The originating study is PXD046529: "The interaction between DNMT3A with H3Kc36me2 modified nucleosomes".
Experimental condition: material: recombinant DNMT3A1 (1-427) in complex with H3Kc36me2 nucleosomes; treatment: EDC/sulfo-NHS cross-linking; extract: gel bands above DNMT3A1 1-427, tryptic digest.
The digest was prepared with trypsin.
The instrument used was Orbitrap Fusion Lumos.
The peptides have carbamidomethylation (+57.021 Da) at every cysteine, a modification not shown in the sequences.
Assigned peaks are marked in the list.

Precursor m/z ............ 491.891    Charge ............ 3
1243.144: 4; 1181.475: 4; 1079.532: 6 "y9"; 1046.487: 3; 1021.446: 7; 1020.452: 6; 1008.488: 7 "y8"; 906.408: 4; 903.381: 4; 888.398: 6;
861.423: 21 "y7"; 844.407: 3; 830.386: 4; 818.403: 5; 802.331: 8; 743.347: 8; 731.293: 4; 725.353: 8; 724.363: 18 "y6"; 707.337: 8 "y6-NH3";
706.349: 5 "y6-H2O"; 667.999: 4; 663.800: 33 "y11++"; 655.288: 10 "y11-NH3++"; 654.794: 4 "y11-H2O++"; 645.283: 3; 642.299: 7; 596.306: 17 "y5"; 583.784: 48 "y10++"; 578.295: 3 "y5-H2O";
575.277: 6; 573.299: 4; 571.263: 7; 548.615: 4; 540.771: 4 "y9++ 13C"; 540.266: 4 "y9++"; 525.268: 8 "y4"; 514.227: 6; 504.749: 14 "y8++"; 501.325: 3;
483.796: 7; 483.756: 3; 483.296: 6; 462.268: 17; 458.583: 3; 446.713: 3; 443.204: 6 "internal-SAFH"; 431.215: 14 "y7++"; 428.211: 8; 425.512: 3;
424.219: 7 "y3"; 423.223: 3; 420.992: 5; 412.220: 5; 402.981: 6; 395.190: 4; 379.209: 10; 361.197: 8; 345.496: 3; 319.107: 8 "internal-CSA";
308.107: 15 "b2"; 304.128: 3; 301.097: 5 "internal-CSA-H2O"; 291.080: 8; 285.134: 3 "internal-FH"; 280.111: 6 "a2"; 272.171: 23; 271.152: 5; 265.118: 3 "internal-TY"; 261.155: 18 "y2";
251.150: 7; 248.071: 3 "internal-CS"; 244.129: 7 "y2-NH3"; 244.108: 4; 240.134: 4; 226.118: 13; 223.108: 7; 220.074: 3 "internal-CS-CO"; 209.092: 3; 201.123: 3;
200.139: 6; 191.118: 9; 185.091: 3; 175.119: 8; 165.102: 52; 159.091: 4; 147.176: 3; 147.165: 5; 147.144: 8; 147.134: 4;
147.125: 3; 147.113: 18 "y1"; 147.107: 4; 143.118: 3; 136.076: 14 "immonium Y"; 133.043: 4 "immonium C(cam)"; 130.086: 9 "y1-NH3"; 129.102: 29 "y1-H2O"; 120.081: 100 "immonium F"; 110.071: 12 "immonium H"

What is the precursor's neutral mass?
1472.651 Da, which is the difference m/z − 1.00728 multiplied by 3.

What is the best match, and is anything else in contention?
FCSAFHQATYNK [secure, 99%]